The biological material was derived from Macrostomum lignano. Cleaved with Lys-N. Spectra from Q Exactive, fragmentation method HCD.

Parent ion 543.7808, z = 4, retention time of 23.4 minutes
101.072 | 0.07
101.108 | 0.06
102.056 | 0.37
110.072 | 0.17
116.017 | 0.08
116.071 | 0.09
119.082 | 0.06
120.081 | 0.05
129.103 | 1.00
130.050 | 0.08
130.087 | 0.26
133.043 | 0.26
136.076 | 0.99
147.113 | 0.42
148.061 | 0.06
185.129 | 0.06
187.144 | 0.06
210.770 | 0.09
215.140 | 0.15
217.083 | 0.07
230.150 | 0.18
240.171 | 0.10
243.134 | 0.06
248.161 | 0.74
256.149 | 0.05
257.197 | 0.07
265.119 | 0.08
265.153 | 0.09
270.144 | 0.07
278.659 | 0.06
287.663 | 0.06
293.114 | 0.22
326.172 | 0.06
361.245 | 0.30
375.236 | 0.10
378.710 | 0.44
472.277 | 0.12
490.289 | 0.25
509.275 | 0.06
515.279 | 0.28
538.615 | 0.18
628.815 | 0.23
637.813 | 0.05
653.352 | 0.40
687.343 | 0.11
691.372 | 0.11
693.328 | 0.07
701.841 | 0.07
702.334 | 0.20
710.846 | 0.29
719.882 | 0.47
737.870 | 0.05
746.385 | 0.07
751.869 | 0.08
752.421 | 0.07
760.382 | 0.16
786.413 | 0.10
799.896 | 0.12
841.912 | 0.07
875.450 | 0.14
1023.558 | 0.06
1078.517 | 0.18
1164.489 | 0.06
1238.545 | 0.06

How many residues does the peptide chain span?
19 amino acid residues.

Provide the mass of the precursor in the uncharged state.
By the relation M = (m/z − 1.00728) × 4, M is 2171.094 Da.

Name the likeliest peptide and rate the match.
KKSETC[Carbamidomethyl]GGVRSTEVYEITK (very high)

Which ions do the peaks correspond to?
129.10 = b2²⁺; 136.08 = Imm-Y; 248.16 = y2; 719.88 = y13²⁺; 147.11 = y1; 653.35 = y5; 102.06 = Imm-E; 361.25 = y3; 710.85 = b13²⁺; 130.09 = y1-NH3; 133.04 = Imm-C(cam); 490.29 = y4; 293.11 = int(YE); 702.33 = b13-NH3²⁺; 230.15 = y2-H2O; 760.38 = b14²⁺; 215.14 = int(IT); 472.28 = y4-H2O; 799.90 = y14²⁺; 691.37 = y12²⁺; 240.17 = b2-NH3; 116.07 = y2-NH3²⁺; 751.87 = b14-NH3²⁺; 265.12 = int(YE-CO); 217.08 = int(SE); 257.20 = b2; 841.91 = b15²⁺; 701.84 = b13-H2O²⁺; 752.42 = y6; 243.13 = int(EI); 187.14 = int(IT-CO); 101.11 = a1; 278.66 = b5-H2O²⁺; 287.66 = b5²⁺; 637.81 = b12-NH3²⁺

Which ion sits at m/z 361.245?
The peak at m/z 361.245 is y3: the last 3 residues (ITK), charge 1+.